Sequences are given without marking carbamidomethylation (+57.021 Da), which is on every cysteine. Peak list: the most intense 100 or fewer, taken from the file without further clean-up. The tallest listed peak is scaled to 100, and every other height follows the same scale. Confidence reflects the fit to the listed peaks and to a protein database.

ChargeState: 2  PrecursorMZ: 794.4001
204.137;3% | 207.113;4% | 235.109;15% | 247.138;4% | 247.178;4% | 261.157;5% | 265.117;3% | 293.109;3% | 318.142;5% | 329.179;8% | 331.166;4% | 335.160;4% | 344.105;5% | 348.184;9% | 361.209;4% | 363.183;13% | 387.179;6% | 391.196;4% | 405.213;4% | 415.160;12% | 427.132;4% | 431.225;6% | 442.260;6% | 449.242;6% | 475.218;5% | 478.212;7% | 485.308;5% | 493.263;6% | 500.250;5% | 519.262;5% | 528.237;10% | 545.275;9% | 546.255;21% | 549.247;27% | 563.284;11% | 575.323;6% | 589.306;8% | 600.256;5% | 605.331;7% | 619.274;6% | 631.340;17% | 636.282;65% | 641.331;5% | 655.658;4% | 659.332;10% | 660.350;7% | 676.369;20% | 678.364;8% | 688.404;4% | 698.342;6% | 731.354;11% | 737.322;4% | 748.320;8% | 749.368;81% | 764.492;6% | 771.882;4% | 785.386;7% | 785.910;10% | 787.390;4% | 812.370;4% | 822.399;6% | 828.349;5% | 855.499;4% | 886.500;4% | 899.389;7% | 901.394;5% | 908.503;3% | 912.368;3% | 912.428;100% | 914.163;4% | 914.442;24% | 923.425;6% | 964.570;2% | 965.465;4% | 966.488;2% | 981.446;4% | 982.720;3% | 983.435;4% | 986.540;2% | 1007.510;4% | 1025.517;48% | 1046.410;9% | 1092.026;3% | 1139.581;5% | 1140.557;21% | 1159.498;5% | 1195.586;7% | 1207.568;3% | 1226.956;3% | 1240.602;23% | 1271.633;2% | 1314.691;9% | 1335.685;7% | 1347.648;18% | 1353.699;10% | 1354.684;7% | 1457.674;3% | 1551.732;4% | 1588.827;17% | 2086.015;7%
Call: AYLTNLYLSADSEK - 0.99
Molecular formula: C71H110N16O25
Monoisotopic mass: 1586.7828 Da
Precursor mass error: +1.8 ppm
Explained intensity: 53%
Bonds covered: 10 of 13
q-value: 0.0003
From protein: Cytosolic 5'-nucleotidase 1B (Nt5c1b, Q91YE9)
Position in protein: 382-395
Residues whose order the peaks leave open: A1-Y2, S12-K14
Peak annotations: y3 = 363.183, y4 = 478.212, y5 = 549.247, y6 = 636.282, y7 = 749.368, y8 = 912.428, y9 = 1025.517, y10 = 1139.581, y11 = 1240.602, y12 = 1353.699, b2 = 235.109, b4 = 449.242, b5 = 563.284, b6 = 676.369, y7-18 = 731.354, y9-18 = 1007.510, y12-18 = 1335.685, b4-18 = 431.225, b5-18 = 545.275, b5-17 = 546.255, b6-17 = 659.332, b7-17 = 822.399, a2 = 207.113, precursor-18(2+) = 785.386, int NLY = 391.196

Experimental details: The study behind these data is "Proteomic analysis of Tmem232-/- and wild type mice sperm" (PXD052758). Material from Mus musculus was analysed. Recorded for this sample: material: sperm from caudal epididymis; time: 8 weeks old; multiplexed genotypes: Tmem232 knockout and wild type. Digest: trypsin. Measured on timsTOF Pro. Fragment m/z values are singly charged equivalents where a charge could be assigned, and as recorded otherwise.